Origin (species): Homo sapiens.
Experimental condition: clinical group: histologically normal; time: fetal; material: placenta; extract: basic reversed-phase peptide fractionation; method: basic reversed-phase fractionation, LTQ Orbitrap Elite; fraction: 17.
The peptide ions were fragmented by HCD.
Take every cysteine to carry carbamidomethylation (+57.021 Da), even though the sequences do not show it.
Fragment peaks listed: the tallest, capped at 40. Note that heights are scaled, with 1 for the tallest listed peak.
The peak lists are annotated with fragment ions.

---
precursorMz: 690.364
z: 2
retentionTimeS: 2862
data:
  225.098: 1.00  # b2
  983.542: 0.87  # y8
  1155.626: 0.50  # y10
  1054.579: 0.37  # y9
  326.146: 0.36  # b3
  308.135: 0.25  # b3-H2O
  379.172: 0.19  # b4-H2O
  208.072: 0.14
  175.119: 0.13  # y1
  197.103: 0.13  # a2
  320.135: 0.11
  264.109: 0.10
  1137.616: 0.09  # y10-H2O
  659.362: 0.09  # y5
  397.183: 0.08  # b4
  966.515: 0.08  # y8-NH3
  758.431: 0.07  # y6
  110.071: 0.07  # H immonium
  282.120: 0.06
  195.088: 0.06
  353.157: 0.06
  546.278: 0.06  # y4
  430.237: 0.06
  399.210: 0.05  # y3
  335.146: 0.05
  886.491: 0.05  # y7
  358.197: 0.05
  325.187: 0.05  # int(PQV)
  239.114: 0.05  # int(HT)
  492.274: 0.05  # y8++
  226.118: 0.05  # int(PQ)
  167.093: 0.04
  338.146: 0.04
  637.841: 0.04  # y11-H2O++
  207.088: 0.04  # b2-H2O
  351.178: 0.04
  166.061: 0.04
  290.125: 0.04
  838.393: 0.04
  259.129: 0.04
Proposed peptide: SHTAPQVLFSHR, secure
Mods: none; Elemental formula: C61H94N20O17; Intensity explained: 83%; Bond coverage: 9 of 11